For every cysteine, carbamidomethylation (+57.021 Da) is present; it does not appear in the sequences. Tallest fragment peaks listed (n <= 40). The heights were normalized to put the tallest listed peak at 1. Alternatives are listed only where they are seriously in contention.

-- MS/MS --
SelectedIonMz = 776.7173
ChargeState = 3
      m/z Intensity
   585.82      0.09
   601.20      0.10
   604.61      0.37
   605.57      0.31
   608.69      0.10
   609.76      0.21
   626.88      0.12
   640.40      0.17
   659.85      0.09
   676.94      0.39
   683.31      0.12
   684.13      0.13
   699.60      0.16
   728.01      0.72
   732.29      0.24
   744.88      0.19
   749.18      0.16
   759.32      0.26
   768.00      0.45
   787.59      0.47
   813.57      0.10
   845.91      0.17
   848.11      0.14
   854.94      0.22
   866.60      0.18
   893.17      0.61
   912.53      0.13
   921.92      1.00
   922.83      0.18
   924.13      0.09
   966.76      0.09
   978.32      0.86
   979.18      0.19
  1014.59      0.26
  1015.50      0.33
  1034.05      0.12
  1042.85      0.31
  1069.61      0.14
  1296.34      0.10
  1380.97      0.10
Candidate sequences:
1. FPELGPDGHQRLDYVPSSASR, probability 0.90
Modifications: none; Elemental formula: C102H154N30O33; Monoisotopic mass: 2327.1295 Da; Precursor mass error: +0.3 ppm; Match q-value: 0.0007; Source protein: Protein FAM83H (FAM83H, Q6ZRV2); Position in protein: 497-517; Organism: Homo sapiens; Order not shown by the fragments: P6-D13, Y14-R21
Fragment assignments: 728.01 y20^3; 732.29 b13^2; 813.57 b14^2 or b8; 866.60 y8; 893.17 y16^2; 912.53 y17-18^2; 921.92 y17^2; 978.32 y18^2; 1042.85 y19^2

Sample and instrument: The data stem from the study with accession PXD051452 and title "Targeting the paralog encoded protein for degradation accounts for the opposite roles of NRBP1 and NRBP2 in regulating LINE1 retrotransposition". The sample was taken from Homo sapiens. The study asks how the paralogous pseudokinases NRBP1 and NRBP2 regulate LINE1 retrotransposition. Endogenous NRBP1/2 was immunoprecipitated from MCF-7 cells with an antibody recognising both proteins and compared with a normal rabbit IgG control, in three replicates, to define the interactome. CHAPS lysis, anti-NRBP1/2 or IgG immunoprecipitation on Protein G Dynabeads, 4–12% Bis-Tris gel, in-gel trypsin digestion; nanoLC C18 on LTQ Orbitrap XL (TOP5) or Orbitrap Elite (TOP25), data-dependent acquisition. Recorded for this sample: strain: MCF-7; material: cells; extract: immunoprecipitate, in-gel trypsin digest. Protease for the digest: trypsin. The fragment scans are low resolution (about ±0.5 m/z).